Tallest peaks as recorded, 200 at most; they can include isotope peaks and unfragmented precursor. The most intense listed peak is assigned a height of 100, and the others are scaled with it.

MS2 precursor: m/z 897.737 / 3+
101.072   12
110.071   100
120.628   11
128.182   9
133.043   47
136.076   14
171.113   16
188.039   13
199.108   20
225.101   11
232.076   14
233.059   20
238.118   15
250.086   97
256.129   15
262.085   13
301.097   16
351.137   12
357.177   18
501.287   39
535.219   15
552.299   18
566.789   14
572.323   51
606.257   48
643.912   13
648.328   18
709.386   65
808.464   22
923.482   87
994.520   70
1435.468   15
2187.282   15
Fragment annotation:
m/z 101.072: imm Q
m/z 110.071: imm H
m/z 133.043: imm C(cam)
m/z 136.076: imm Y
m/z 171.113: int PT-CO
m/z 199.108: int PT
m/z 232.076: y2-H2O
m/z 238.118: int PTG-H2O
m/z 250.086: y2
m/z 256.129: int PTG
m/z 262.085: int TC(cam)
m/z 351.137: y3
m/z 357.177: int PTGT
m/z 501.287: b3
m/z 535.219: int YEQN
m/z 572.323: b4
m/z 606.257: y6
m/z 709.386: b5
m/z 808.464: b6
m/z 923.482: b7
m/z 994.520: b8
Suggested sequence: (tmt)-AAEAHVDAHYYEQNEQPTGTC(cam)A - highly likely, 90%
Mods: a TMT 6/10/11-plex tag on the N-terminus and carbamidomethylation on C21 | Elemental formula: C111[13C]4H168N31[15N]O41S | Bond coverage: 9 of 21 | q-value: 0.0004 | Species: Homo sapiens | Measured neutral mass: 2690.189 Da | Termini: one end was not made by the enzyme | Order taken from the database: A1-E3, H9-Q16, P17-G19, C21-A22

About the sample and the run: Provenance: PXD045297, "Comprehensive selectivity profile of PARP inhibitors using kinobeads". This one is from Homo sapiens. Kinobeads competition pull-down with PARP inhibitors (olaparib, talazoparib, niraparib) in a lysate mix of human cell lines and placenta, in a 9-point dose-response with TMT quantification. The aim is to find kinase off-targets of each inhibitor. Recorded for this sample: material: lysate mix of HEK293, K-562, HepG2 cells and placenta; method: kinobeads pull-down, TMT labelled. Digest: trypsin.